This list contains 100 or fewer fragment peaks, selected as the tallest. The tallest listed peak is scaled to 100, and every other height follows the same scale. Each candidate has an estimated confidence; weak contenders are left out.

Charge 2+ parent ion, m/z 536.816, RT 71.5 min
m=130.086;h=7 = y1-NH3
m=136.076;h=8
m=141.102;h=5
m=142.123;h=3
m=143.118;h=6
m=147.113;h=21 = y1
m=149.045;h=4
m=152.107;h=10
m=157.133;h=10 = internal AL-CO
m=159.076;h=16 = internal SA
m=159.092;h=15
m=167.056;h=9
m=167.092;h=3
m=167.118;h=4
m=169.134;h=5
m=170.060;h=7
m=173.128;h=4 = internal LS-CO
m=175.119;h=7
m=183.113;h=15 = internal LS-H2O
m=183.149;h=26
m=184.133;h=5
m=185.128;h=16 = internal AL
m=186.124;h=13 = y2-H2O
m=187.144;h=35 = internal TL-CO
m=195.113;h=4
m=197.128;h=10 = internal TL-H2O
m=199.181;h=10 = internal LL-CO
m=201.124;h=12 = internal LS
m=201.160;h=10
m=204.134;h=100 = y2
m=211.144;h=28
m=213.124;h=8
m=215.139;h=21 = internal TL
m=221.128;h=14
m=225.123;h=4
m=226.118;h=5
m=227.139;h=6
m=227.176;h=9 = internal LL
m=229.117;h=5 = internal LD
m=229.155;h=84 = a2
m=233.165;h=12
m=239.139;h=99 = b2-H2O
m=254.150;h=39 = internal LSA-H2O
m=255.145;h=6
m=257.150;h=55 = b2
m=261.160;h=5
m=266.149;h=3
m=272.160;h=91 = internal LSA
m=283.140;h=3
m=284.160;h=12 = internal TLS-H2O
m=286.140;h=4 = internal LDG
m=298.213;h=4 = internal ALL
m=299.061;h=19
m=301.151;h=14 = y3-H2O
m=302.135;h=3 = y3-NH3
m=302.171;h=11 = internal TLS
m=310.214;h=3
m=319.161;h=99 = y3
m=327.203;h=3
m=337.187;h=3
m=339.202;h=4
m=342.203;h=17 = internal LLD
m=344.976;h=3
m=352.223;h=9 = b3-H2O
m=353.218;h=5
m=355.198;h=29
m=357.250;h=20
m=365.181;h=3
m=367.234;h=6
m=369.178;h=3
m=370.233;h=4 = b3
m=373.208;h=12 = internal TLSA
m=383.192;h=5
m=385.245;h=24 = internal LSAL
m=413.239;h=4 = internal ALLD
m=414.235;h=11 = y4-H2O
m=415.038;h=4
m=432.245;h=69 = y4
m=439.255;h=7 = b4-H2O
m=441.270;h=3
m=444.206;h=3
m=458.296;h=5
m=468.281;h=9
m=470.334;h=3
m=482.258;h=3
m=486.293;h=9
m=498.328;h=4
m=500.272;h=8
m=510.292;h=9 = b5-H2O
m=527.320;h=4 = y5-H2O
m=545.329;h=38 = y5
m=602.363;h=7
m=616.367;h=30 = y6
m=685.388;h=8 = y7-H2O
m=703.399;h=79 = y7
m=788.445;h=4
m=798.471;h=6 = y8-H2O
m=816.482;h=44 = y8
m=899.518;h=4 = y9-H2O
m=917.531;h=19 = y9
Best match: [Acetyl]-LTLSALLDGK, likely / [Acetyl]-LTLSALIDGK, unlikely
Mass alone cannot separate the I and L versions.
Neutral mass: 1071.617 Da

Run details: The sample was sourced from Homo sapiens. The sample: clinical group: histologically normal; time: fetal; material: gut; extract: SDS-PAGE gel protein fractionation; method: gel fractionation, LTQ Orbitrap Velos; fraction: 17. Protease used: trypsin. The fragmentation method was HCD.